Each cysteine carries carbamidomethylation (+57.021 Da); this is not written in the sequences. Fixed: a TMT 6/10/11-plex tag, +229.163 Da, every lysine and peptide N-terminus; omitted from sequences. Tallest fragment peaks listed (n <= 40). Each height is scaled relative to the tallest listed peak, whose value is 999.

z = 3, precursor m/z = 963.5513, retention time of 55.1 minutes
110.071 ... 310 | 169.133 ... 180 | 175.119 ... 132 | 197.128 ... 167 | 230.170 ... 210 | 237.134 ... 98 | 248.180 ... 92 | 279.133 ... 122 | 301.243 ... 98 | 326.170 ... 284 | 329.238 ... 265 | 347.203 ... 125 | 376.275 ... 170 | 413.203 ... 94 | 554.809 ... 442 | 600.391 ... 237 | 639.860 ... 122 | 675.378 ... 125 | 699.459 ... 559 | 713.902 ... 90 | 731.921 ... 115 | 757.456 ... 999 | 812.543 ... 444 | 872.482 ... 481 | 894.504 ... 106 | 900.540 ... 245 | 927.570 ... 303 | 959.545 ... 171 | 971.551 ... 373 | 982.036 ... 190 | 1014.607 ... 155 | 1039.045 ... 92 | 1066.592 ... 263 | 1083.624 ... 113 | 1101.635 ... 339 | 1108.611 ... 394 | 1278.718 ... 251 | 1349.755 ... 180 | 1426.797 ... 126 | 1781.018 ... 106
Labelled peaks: 175.12 = y1, 347.20 = y3, 757.46 = y7, 872.48 = y8, 971.55 = y9, 1108.61 = y10, 554.81 = y10++, 1278.72 = y12, 639.86 = y12++, 1349.76 = y13, 675.38 = y13++, 731.92 = y14++, 894.50 = y17++, 1039.05 = y20++, 329.24 = b1, 600.39 = b4, 699.46 = b5, 812.54 = b6, 927.57 = b7, 1014.61 = b8, 1101.64 = b9, 1426.80 = b12, 1781.02 = b16, 959.55 = b17++, 1066.59 = b19++, 1083.62 = b9-H2O, 301.24 = a1, 169.13 = int PV-CO, 197.13 = int PV, 237.13 = int HV, 326.17 = int PVE, 413.20 = int SPVE, 110.07 = immonium H, 230.17 = intact tag
Ranking: {"VTGLVIN[Deamidated]SSPVEIAGLHVDPVTIATR": "99%"}
Matched intensity: 90%; Bond coverage: 16 of 25; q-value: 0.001; Protein match: Thiamine thiazole synthase (thi4, A0A6P1ZGD2); Organism: Oceanidesulfovibrio marinus

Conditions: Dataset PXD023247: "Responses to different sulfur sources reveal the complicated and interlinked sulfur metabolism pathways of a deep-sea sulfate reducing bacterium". Sample from Oceanidesulfovibrio marinus. Recorded for this sample: run type: fraction series; strain: CS1; material: cells. Enzyme used for proteolysis: trypsin. Spectra from Q Exactive Plus, fragmentation method HCD.